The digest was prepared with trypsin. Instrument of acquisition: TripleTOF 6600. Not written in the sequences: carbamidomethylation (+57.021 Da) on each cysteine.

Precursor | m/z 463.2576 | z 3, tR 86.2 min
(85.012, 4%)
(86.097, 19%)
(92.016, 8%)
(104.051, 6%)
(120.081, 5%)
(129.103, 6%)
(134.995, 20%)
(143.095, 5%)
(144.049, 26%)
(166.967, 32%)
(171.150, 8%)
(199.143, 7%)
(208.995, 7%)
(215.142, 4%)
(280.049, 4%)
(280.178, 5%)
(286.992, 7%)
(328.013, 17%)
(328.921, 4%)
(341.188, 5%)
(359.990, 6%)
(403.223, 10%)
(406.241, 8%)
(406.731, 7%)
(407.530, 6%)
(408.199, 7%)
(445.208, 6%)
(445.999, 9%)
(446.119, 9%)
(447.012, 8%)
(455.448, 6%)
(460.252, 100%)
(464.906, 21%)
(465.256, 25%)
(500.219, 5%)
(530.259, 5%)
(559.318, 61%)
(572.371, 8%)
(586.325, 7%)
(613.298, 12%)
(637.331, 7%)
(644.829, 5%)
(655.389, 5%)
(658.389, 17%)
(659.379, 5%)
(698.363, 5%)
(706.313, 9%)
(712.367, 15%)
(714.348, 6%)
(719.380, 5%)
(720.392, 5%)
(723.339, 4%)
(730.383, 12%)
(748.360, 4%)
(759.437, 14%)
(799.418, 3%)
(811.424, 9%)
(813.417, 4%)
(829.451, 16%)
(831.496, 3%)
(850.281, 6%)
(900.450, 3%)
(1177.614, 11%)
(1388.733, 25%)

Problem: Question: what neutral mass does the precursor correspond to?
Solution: The calculation (m/z − 1.00728) × 3 returns 1386.751 Da.

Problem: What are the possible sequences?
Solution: VVADMLTVVGIDR
Posterior probability: 99%

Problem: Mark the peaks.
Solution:
86.097: imm L/I
104.051: imm M
171.150: a(2)
199.143: b(2)
460.252: y(4)
559.318: y(5)
658.389: y(6)
712.367: b(7)-H2O
730.383: b(7)
759.437: y(7)
829.451: b(8)